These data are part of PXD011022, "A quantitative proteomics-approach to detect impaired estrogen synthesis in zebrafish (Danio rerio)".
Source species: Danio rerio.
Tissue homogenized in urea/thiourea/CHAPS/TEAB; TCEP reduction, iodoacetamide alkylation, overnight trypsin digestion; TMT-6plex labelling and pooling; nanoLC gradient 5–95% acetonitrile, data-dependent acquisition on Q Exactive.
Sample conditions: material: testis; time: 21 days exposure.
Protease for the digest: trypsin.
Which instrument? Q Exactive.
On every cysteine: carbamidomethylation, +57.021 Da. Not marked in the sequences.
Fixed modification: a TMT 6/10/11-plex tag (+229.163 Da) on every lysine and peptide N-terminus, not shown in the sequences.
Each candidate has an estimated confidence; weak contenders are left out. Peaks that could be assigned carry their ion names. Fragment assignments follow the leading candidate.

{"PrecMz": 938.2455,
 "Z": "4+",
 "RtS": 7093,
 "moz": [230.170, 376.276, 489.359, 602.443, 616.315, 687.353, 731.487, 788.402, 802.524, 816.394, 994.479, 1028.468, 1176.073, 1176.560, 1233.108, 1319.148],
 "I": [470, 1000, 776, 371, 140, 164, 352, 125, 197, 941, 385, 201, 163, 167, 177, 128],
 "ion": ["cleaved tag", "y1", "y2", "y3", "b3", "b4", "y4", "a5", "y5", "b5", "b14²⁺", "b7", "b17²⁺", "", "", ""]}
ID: EEQAEPDGTEEADKISYLLGLNSAELLK, 0.90
Modified residues: only the fixed ones | Matched intensity: 92% | Bonds covered: 11 of 27 | Protein match: Myosin heavy chain 4 (myhc4, A2BGX6) | Residues: 374-401 | Organism: Danio rerio | Precursor neutral mass: 3748.953 Da